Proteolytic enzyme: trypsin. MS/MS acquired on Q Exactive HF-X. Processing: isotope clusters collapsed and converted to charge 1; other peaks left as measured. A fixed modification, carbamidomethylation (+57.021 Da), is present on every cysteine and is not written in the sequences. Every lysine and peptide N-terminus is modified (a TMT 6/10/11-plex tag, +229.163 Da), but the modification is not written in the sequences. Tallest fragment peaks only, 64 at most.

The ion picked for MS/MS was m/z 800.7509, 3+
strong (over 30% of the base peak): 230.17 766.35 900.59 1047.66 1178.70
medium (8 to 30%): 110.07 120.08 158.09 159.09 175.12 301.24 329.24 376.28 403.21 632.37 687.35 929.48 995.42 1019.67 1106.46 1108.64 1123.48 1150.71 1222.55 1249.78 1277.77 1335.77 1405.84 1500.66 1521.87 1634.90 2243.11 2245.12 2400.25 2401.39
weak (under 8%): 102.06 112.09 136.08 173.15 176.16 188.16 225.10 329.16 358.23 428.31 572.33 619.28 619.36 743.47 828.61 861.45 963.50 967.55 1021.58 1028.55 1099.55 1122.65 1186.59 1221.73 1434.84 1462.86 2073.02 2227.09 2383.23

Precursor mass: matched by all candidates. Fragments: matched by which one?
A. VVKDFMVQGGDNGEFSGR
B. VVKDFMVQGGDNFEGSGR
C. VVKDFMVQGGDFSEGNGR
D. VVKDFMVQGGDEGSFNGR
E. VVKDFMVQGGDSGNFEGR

Answer: C, VVKDFMVQGGDFSEGNGR.

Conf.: near certain, 99%
Annotation: {"b(4)": 900.59, "intact tag": 230.17, "b(6)": 1178.70, "b(5)": 1047.66, "y(7)": 766.35, "y(4)": 403.21, "a(6)": 1150.71, "prec": 2400.25, "b(1)": 329.24, "y(10)": 995.42, "b(11)": 1634.90, "b(7)": 1277.77, "y(1)": 175.12, "b(8)": 1405.84, "a(1)": 301.24, "immonium F": 120.08, "y(14)": 1500.66, "y(11)-17": 1106.46, "y(11)": 1123.48, "y(12)": 1222.55, "a(5)": 1019.67, "a(7)": 1249.78, "y(1)-17": 158.09, "b(2)": 428.31, "y(6)": 619.28, "immonium E": 102.06, "b(9)": 1462.86, "immonium R-17": 112.09, "y(3)-17": 329.16}